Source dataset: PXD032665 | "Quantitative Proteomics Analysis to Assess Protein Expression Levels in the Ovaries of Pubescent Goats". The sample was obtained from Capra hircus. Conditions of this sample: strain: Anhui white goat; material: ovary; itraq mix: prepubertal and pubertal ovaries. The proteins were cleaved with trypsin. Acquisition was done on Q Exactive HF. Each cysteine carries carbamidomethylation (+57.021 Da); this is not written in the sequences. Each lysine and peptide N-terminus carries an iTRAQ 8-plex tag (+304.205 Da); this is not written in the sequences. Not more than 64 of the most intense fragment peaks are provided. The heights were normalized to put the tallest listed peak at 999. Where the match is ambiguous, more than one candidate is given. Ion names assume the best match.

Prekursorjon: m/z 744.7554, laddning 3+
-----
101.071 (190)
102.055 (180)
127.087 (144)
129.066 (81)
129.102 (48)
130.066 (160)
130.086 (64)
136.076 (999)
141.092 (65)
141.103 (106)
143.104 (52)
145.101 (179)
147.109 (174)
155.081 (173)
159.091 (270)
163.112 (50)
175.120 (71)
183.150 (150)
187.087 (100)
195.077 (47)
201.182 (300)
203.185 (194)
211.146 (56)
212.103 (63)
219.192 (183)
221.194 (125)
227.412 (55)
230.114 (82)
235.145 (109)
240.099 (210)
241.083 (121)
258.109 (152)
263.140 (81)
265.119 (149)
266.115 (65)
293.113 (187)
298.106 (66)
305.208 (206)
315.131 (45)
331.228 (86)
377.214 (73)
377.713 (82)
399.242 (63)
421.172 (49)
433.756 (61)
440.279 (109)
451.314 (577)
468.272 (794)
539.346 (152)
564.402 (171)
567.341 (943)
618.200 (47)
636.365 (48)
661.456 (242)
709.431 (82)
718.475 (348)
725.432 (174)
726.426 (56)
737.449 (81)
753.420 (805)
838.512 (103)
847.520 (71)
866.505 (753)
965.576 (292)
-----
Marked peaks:
mz,ion
136.076,imm Y
567.341,b2
753.420,b3
468.272,b1
866.505,b4
451.314,y1
718.475,y4
965.576,b5
159.091,imm W
661.456,y3
240.099,internal EQ-H2O
101.071,imm Q
293.113,internal YE
102.055,imm E
725.432,a3
155.081,internal GP
564.402,y2
258.109,internal EQ
539.346,a2
183.150,internal PL-CO
265.119,internal YE-CO
127.087,internal GP-CO
440.279,a1
235.145,internal VY-CO
838.512,a4
331.228,y3^2
230.114,internal EQ-CO
263.140,internal VY
847.520,y5
211.146,internal PL
421.172,internal YEQ
315.131,internal QEG
Candidate peptides: {"YVWLVYEQEGPLK": 0.99}
Chemical formula: C93[13C]14H162N22[15N]2O27
Precursor mass error: -0.4 ppm
Intensity explained: 74%